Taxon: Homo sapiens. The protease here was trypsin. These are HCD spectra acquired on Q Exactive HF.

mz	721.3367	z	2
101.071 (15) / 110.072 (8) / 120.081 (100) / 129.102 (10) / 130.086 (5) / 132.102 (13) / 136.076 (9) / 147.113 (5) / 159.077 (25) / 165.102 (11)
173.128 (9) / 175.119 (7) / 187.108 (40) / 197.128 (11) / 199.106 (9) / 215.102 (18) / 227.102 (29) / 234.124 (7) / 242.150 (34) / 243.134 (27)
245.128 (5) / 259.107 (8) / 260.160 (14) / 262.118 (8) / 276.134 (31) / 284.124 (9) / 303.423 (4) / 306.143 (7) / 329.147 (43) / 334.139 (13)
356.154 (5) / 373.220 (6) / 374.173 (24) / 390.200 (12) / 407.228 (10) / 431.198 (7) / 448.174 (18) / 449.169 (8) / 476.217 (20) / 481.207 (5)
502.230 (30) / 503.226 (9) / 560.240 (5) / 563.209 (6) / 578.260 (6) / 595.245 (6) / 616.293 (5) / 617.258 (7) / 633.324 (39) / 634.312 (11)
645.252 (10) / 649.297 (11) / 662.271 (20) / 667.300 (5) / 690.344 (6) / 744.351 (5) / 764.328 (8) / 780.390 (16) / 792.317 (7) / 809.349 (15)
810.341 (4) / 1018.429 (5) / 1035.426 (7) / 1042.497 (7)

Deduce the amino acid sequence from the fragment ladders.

Converting the precursor at m/z 721.3367 (2+) to neutral mass gives 1440.659 Da.

y series (read from the C-terminus; start 19.018, water plus a proton):
y1 132.102: +113.084 = L/I
y2 260.160: +128.058 = Q
y3 407.228: +147.068 = F
y5 633.324: +226.096 = maybe E + P; order not shown
y6 780.390: +147.066 = F
Difference between MH+ and the last y ion: 661.28 = an unresolved gap

b ladder, read from the N-terminal end, beginning with a proton (1.007):
b2 215.102: +214.095 = maybe D + V; order not shown
b3 329.147: +114.045 = N
b4 476.217: +147.070 = F
b5 662.271: +186.054 = E(+57.02)
b6 809.349: +147.078 = F
b8 1035.426: +226.077 = maybe E + P; order not shown
(MH+ - H2O) less the final b ion: 388.23 = an unresolved gap

Partial sequence: {214.095}NFE[+57.0215]F{226.077}FQL. L stands for leucine or isoleucine, which have the same mass.

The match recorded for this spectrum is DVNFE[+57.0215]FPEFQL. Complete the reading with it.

214.095: DV, 214.095 by calculation
226.077: PE, 226.095 by calculation
The whole peptide comes to 1440.656 Da, against 1440.659 measured.

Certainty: 90%
Peak assignments:
m/z 101.071: imm Q
m/z 120.081: imm F
m/z 132.102: y1+
m/z 187.108: a2+
m/z 199.106: PE-CO internal
m/z 215.102: b2+
m/z 227.102: PE internal
m/z 234.124: NF-CO internal
m/z 242.150: y2-H2O+
m/z 243.134: y2-NH3+
m/z 245.128: FP internal
m/z 260.160: y2+
m/z 262.118: NF internal
m/z 276.134: FQ internal
m/z 306.143: FE[+57.0215]-CO internal
m/z 329.147: b3+
m/z 334.139: FE[+57.0215] internal
m/z 374.173: FPE internal
m/z 390.200: y3-NH3+
m/z 407.228: y3+
m/z 476.217: b4+
m/z 481.207: FE[+57.0215]F internal
m/z 502.230: PEFQ internal
m/z 578.260: FE[+57.0215]FP internal
m/z 616.293: y5-NH3+
m/z 633.324: y5+
m/z 645.252: b5-NH3+
m/z 662.271: b5+
m/z 780.390: y6+
m/z 792.317: b6-NH3+
m/z 809.349: b6+
m/z 1018.429: b8-NH3+
m/z 1035.426: b8+